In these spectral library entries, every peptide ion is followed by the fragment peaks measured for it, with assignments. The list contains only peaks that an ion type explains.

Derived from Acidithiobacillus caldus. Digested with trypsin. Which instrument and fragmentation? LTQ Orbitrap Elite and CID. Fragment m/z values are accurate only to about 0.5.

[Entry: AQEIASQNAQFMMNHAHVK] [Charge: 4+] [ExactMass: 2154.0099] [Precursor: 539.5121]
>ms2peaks
[200.2,86] b2
[329.1,88] b3
[442.2,189] b4
[457.3,264] b9++
[513.4,366] b5
[514.3,124] b5 M+1
[521.5,209] b10++
[557.8,249] y9++
[622.0,611] y10++
[652.7,1000] y17+++
[657.6,492] y11++
[695.5,507] y18+++
[714.7,726] y12++
$$$$
Certainty: 0.99

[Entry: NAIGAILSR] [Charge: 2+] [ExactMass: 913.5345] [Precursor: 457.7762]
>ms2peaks
[158.1,84] a2 or y1-NH3
[175.1,99] y1
[186.2,101] b2
[262.1,119] y2
[271.2,97] a3
[299.1,578] b3
[356.3,46] b4
[375.3,185] y3
[427.2,73] b5
[449.0,577] precursor-H2O++
[488.3,196] y4
[559.4,119] y5
[598.4,96] y6-H2O
[616.4,1000] y6
[617.5,95] y6 M+1
[636.5,80] b7-NH3
[653.5,71] b7
[729.5,407] y7
[730.7,43] y7 M+1
$$$$
Certainty: 0.99

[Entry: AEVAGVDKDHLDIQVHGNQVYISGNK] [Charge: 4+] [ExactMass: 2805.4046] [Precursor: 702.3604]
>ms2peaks
[779.0,142] y14++
[813.2,563] y22+++
[869.9,1000] y24+++
[908.5,68] y8
$$$$
Certainty: 0.95

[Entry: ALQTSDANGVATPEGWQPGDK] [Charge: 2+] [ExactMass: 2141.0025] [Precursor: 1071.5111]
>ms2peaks
[398.3,20] y4-H2O
[416.4,318] y4
[417.4,25] y4 M+1
[526.3,43] y5-H2O
[527.3,59] y5-NH3
[669.5,28] b7-H2O
[783.5,24] b8-H2O
[787.4,87] y7
[788.3,38] y7 M+1
[801.6,36] b8
[858.4,27] b9
[929.6,42] a10
[939.5,148] b10-H2O
[957.6,172] b10
[958.7,58] b10 M+1
[995.6,32] y9-H2O
[1013.5,1000] y9
[1014.5,403] y9 M+1
[1028.5,234] b11
[1029.7,98] b11 M+1
[1111.6,183] b12-H2O
[1114.6,479] y10
[1115.6,175] y10 M+1
[1129.8,193] b12
[1130.7,79] b12 M+1
[1185.6,610] y11
[1186.6,261] y11 M+1
[1284.7,55] y12
[1341.9,170] y13
[1342.7,82] y13 M+1
[1355.7,24] b14
[1356.9,20] b14 M+1
[1580.7,33] b16-H2O
[1598.9,98] b16
[1599.8,54] b16 M+1
[1641.9,30] y16
[1643.0,26] y16 M+1
[1709.0,86] b17-H2O
[1726.9,241] b17
$$$$
Certainty: 0.99

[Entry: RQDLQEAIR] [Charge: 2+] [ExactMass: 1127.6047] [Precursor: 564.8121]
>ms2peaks
[175.0,133] y1
[271.1,67] y2-NH3
[285.1,76] b2
[359.2,361] y3
[360.2,64] y3 M+1
[383.1,117] b3-NH3
[400.1,621] b3
[401.2,125] b3 M+1
[488.2,57] y4
[513.3,111] b4
[555.5,206] precursor-H2O++
[616.3,46] y5
[641.3,131] b5
[729.4,1000] y6
[730.4,302] y6 M+1
[742.3,90] a6
[753.3,69] b6-NH3
[770.3,506] b6
[771.3,191] b6 M+1
[824.4,69] b7-NH3
[825.4,35] b7-NH3 M+1
[841.4,269] b7
[842.5,104] b7 M+1
[844.4,164] y7
[845.6,62] y7 M+1
[926.4,98] a8
[937.5,52] b8-NH3
[938.6,34] b8-NH3 M+1
[954.4,353] b8
[972.5,225] y8
[973.5,90] y8 M+1
$$$$
Certainty: 0.99